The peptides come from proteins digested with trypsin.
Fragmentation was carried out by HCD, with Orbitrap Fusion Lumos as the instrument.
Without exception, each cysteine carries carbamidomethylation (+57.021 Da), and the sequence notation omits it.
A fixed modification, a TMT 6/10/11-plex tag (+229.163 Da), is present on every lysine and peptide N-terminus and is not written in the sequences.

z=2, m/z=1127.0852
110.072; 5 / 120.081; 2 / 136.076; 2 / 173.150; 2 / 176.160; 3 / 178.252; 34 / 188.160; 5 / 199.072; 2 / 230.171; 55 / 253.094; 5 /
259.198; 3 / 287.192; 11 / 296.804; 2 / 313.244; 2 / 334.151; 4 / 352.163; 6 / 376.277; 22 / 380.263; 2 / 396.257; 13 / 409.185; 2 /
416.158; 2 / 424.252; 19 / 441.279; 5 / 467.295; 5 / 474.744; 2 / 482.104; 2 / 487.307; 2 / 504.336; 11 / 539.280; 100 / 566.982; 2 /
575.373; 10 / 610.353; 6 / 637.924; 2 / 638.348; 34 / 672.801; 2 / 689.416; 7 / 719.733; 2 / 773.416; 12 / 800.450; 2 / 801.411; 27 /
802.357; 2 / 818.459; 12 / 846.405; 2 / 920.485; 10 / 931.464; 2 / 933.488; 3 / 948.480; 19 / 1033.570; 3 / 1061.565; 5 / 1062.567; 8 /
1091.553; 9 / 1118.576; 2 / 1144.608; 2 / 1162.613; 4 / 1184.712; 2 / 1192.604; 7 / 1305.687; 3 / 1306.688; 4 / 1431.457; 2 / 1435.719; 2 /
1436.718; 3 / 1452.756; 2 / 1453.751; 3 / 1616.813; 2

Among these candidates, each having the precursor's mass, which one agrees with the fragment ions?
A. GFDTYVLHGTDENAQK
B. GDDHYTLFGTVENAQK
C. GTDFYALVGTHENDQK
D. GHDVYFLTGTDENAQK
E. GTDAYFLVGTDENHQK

Result: D, GHDVYFLTGTDENAQK. Matching b and y ions: 10 for A, 7 for B, 3 for C, 19 for D and 3 for E.

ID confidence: very strong, 99%
Annotated peaks:
- y1 +K, 376.277
- y2 +Q, 504.336
- y3 +A, 575.373
- y4 +N, 689.416
- y5 +E, 818.459
- y6 +D, 933.488
- y8 +GT, 1091.553
- y9 +T, 1192.604
- y10 +L, 1305.687
- y11 +F, 1452.756
- b1 +G, 287.192
- b2 +H, 424.252
- b3 +D, 539.280
- b4 +V, 638.348
- b5 +Y, 801.411
- b6 +F, 948.480
- b7 +L, 1061.565
- b8 +T, 1162.613
- b11 +GTD, 1435.719
- y2-NH3, 487.307
- y5-H2O, 800.450
- b8-H2O, 1144.608
- a1, 259.198
- a2, 396.257
- a4, 610.353
- a5, 773.416
- a6, 920.485
- a7, 1033.570
- prec-NH3²⁺, 1118.576
- internal HD, 253.094
- internal HDV, 352.163
- Imm-H, 110.072
- Imm-F, 120.081
- Imm-Y, 136.076
- cleaved tag, 230.171
- y10+i, 1306.688
- b11+i, 1436.718
- y11+i, 1453.751